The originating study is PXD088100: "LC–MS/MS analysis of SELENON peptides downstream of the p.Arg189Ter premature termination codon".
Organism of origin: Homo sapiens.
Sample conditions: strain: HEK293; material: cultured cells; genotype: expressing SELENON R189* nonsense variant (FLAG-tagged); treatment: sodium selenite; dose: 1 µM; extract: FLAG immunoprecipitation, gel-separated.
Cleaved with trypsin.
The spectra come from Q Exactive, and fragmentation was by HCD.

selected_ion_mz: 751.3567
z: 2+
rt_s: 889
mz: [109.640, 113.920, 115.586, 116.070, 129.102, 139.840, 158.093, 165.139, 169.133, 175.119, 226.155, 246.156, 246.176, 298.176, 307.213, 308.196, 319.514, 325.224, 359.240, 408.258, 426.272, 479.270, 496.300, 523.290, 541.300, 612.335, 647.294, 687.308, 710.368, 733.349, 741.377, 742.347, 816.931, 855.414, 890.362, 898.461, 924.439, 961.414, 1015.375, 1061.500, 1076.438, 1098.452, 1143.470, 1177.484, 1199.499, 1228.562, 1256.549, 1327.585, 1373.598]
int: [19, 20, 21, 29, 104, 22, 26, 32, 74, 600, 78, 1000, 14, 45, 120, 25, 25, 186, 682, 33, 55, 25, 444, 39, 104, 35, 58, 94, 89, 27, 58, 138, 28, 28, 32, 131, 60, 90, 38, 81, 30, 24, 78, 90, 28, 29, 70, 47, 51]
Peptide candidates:
* KPVTDAENC[Trioxidation]HLAR: 0.90
Modified residues: trioxidation on C9; Monoisotopic mass: 1500.6991 Da; Mass error: -0.2 ppm; Share of listed intensity explained: 84%; Observed mass: 1500.699 Da; Stretches of unproven order: none
Fragment annotation: 158.093 [y1-17]; 175.119 [y1]; 226.155 [b2]; 246.156 [y2]; 298.176 [PVT internal]; 307.213 [b3-18]; 308.196 [b3-17]; 325.224 [b3]; 359.240 [y3]; 408.258 [b4-18]; 426.272 [b4]; 479.270 [y4-17]; 496.300 [y4]; 523.290 [b5-18]; 541.300 [b5]; 612.335 [b6]; 647.294 [y5]; 687.308 [y12^2]; 741.377 [b7]; 742.347 [parent-18^2]; 855.414 [b8]; 890.362 [y7]; 961.414 [y8]; 1076.438 [y9]; 1143.470 [b10]; 1177.484 [y10]; 1228.562 [a11]; 1256.549 [b11]; 1327.585 [b12]; 1373.598 [y12]